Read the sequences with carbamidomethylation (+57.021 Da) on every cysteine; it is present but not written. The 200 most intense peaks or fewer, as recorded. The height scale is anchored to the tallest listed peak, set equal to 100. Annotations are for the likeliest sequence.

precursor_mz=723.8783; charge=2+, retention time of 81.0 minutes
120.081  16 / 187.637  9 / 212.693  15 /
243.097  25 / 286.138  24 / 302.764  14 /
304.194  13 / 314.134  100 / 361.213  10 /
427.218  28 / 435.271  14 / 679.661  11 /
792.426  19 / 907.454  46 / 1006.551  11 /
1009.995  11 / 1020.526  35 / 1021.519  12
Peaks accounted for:
120.081: imm(F)
243.097: b2
286.138: a3
314.134: b3
427.218: b4
435.271: y3
792.426: y6
907.454: y7
1020.526: y8
Shortlist: {"[Formyl]-VDALIDEIDFLR": 0.85}
PTMs: formylation on the N-terminus
Molecular formula: C65H103N15O22
Intensity explained: 74%
Bond coverage: 6 of 11
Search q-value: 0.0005
Precursor neutral mass: 1445.742 Da

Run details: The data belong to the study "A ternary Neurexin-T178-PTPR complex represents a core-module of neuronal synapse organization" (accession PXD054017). Organisms in this study: Mus musculus and Rattus norvegicus. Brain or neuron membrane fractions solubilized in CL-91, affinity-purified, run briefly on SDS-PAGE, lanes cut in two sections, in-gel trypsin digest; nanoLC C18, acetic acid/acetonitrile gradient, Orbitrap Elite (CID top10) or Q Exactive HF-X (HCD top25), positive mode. Sample conditions: genotype: T178B knockdown (shRNA); treatment: affinity purification with anti-PTPRS; method: Q Exactive HF-X, HCD top25. Proteolysis was carried out with trypsin.